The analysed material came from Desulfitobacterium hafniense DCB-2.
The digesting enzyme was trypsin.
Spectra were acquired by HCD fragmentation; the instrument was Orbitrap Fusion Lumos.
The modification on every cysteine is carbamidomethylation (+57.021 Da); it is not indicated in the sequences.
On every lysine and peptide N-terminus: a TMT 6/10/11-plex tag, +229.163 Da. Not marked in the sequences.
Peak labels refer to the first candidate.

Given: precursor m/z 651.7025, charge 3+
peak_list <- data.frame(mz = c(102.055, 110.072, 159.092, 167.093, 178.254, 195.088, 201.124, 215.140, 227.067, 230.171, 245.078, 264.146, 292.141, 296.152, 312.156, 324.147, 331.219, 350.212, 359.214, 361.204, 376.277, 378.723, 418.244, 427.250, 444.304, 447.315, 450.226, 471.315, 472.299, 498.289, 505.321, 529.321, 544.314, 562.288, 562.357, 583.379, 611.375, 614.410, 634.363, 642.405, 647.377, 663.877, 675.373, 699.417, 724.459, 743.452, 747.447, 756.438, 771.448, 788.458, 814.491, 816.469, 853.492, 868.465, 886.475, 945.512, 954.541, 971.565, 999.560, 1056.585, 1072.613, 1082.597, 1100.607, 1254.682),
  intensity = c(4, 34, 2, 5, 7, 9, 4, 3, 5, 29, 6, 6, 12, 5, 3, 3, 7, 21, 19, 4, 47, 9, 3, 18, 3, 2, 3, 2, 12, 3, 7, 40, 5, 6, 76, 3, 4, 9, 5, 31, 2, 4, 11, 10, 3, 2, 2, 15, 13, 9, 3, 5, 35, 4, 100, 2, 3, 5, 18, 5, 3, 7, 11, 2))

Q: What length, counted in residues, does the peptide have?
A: The peptide is 13 residues long.

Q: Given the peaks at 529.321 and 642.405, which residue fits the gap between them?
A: Gap of 113.084 observed, consistent with residue mass 113.084 for leucine or isoleucine (L/I).

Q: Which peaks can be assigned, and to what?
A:
376.277 → y(1)
562.357 → y(2)
699.417 → y(3)
350.212 → y(3)^2
756.438 → y(4)
378.723 → y(4)^2
853.492 → y(5)
427.250 → y(5)^2
954.541 → y(6)
359.214 → b(1)
472.299 → b(2)
529.321 → b(3)
642.405 → b(4)
771.448 → b(5)
886.475 → b(6)
999.560 → b(7)
1100.607 → b(8)
1254.682 → b(10)
868.465 → b(6)-H2O
1082.597 → b(8)-H2O
331.219 → a(1)
444.304 → a(2)
614.410 → a(4)
743.452 → a(5)
971.565 → a(7)
1072.613 → a(8)
167.093 → internal GH-CO
195.088 → internal GH
215.140 → internal LT
227.067 → internal ED-H2O
245.078 → internal ED
292.141 → internal PGH
296.152 → internal HW-CO
324.147 → internal HW
102.055 → imm. E
110.072 → imm. H
159.092 → imm. W
230.171 → intact tag

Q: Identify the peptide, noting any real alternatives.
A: ELGIEDLTPGHWK [confident]

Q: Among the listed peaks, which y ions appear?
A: y1, y2, y3, y4, y5 and y6.

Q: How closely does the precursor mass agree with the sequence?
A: The calculated m/z is 651.6997, so the error is +4.3 ppm.